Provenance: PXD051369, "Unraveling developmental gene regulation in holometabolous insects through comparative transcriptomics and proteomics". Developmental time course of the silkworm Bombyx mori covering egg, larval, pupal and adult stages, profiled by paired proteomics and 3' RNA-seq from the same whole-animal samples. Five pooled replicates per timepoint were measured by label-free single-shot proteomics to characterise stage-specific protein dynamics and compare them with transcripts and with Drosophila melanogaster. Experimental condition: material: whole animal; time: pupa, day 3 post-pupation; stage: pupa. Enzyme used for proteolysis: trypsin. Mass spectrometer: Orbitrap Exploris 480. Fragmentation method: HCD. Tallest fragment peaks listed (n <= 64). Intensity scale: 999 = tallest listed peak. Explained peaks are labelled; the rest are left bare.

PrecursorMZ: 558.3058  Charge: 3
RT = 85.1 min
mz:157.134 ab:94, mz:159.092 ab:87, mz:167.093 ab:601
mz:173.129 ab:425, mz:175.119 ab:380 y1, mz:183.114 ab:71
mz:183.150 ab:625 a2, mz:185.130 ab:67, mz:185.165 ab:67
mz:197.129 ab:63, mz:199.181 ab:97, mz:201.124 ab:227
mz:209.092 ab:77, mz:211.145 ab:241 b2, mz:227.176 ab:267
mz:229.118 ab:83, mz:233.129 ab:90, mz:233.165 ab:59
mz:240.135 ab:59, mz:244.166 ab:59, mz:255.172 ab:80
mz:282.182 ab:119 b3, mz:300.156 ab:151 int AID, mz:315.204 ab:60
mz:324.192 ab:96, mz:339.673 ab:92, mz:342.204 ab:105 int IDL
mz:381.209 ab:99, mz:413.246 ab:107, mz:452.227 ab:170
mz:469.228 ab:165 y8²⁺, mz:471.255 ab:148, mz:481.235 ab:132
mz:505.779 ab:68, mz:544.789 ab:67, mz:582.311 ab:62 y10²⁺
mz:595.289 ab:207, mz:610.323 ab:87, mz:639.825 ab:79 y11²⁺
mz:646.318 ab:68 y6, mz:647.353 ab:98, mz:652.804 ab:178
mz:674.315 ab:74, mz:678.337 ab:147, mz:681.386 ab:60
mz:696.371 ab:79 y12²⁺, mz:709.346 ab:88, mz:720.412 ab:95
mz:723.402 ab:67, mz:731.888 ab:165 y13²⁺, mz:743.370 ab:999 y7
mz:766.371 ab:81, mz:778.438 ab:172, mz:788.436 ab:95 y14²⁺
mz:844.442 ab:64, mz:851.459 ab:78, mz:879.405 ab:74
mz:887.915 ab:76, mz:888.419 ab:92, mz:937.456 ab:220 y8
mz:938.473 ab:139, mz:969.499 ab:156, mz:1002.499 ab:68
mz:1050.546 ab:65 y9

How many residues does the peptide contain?
Number of residues: 15.

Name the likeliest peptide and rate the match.
1) PLAIDLLH(+57.02)PSPASER, fairly high, 90%